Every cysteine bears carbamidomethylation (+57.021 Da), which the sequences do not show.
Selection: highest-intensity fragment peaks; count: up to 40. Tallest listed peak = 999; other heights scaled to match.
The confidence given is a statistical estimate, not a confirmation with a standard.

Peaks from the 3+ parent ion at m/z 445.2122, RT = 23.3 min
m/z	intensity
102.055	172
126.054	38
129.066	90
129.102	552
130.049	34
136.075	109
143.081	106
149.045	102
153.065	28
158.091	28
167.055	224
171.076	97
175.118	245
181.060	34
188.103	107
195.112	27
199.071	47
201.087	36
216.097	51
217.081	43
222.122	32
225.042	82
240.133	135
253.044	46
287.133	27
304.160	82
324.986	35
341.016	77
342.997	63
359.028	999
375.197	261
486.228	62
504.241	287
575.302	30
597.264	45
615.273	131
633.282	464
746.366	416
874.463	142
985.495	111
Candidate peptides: {"NTDEKIEEAER": "99%"}
Mods: none; Elemental formula: C53H88N16O24; Matched intensity: 48%; Bonds covered: 8 of 10; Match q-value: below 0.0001; Source protein: Uncharacterized protein (HMPREF9195_01359, A0AA87TGH2); Residues the ladder does not order: N1-T2, D3-E4
Marked peaks: [(102.055, "imm E"), (158.091, "y1-NH3"), (175.118, "y1"), (188.103, "y3++"), (199.071, "b2-NH3"), (201.087, "internal EA"), (216.097, "b2"), (217.081, "internal TD"), (287.133, "y2-NH3"), (304.160, "y2"), (375.197, "y3"), (486.228, "y4-H2O"), (504.241, "y4"), (615.273, "y5-H2O"), (633.282, "y5"), (746.366, "y6"), (874.463, "y7"), (985.495, "y8-H2O")]

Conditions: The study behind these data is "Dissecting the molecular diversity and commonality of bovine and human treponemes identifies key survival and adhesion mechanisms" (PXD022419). Conditions of this sample: material: cell pellet. The digest was prepared with trypsin. Analysis was carried out on Q Exactive.